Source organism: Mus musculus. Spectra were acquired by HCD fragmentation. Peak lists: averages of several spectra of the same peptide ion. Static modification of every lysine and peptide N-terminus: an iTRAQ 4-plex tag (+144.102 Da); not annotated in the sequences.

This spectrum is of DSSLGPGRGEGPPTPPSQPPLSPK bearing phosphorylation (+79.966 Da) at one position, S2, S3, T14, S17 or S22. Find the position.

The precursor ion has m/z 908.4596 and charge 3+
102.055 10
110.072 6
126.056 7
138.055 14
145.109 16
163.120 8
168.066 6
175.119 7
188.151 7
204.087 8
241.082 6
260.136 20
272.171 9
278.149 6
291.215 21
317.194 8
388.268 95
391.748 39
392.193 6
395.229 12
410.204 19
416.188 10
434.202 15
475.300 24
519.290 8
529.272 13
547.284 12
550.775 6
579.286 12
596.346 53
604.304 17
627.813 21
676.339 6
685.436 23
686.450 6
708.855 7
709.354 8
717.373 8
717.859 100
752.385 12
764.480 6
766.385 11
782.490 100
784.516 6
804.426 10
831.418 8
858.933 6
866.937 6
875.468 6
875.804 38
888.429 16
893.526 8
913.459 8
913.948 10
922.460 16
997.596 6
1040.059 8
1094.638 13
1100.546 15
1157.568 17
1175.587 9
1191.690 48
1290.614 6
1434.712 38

T14, not S17, is consistent with y10(2+) at 596.346, y9 at 1094.638 and y10 at 1191.690. Ion(s) y10(2+) at 596.346, y6 at 782.490 and y10 at 1191.690: match for T14, no match for S22. T14 accounts for b5 at 604.304, b12(2+) at 627.813 and b11 at 1157.568, which S3 cannot do. Modified at T14: DSSLGPGRGEGPPT[Phospho]PPSQPPLSPK.

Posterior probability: 99%
Annotated peaks: 102.055 -> imm E, 145.109 -> whole tag, 260.136 -> b1, 291.215 -> y1, 388.268 -> y2, 391.748 -> y6(2+), 395.229 -> int PPLS, 410.204 -> int PPSQ, 416.188 -> b3-H2O, 434.202 -> b3, 475.300 -> y3, 519.290 -> a4, 529.272 -> b4-H2O, 547.284 -> b4, 550.775 -> b10(2+), 579.286 -> b11(2+), 596.346 -> y10(2+), 604.304 -> b5, 627.813 -> b12(2+), 676.339 -> b13(2+), 685.436 -> y5, 686.450 -> y5 iso1, 717.859 -> b14-H3PO4(2+), 764.480 -> y6-H2O, 766.385 -> b15-H3PO4(2+), 782.490 -> y6, 875.804 -> parent-H3PO4(3+), 893.526 -> y7-NH3, 922.460 -> b18-H3PO4(2+), 1040.059 -> y20-H3PO4(2+), 1094.638 -> y9, 1100.546 -> b10, 1157.568 -> b11, 1191.690 -> y10, 1434.712 -> b14-H3PO4